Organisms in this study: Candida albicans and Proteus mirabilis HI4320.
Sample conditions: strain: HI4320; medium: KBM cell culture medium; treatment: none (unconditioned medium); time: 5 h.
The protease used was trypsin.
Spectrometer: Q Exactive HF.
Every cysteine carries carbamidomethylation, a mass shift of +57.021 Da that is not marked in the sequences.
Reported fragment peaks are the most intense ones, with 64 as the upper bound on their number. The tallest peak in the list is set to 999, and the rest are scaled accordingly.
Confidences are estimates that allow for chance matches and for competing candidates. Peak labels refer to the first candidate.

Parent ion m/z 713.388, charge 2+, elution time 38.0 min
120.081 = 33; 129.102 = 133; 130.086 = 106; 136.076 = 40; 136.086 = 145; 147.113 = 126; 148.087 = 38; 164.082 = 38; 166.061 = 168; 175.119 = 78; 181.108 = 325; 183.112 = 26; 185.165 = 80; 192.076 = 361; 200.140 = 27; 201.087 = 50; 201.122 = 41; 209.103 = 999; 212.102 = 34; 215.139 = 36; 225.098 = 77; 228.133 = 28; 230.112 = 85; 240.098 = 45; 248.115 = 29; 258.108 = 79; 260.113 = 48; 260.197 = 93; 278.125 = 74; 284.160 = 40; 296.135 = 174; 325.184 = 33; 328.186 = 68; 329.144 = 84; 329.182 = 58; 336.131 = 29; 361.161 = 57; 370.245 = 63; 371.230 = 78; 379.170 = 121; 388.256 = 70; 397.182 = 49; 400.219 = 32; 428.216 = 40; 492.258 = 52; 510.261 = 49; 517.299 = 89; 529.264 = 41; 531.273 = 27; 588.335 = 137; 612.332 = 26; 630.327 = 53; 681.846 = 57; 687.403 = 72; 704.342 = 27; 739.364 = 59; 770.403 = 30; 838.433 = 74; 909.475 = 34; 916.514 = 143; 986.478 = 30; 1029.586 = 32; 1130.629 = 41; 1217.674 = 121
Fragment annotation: y1-H2O 129.102, y1-NH3 130.086, y1 147.113, a2 181.108, internal QV-CO 200.140, internal AE 201.087, b2 209.103, internal TQ-H2O 212.102, internal TI 215.139, internal HS 225.098, internal QV 228.133, internal TQ 230.112, internal EQ-H2O 240.098, internal EQ 258.108, y2 260.197, b3-H2O 278.125, b3 296.135, internal AEQ 329.144, internal TQV 329.182, y3-H2O 370.245, y3-NH3 371.230, b4-H2O 379.170, y3 388.256, b4 397.182, internal TQVA 400.219, internal QVAE 428.216, b5-H2O 492.258, b5 510.261, y4 517.299, y5 588.335, y6 687.403, b7 739.364, b8 838.433, b9 909.475, y8 916.514, y9 1029.586, y10 1130.629, y11 1217.674
Possible sequences:
- AHSTITQVAEQIK (confident)
Formula: C61H104N18O21
Calculated mass: 1424.7623 Da
Intensity explained: 71%
Cleavages seen: 10 of 12
Source protein: 1-acyl-sn-glycerol-3-phosphate acyltransferase (plsC, B4F2J1)
Position in protein: 124-136
Protein's organism: Proteus mirabilis
Neutral mass: 1424.761 Da
Residues the ladder does not order: A1-H2, T6-Q7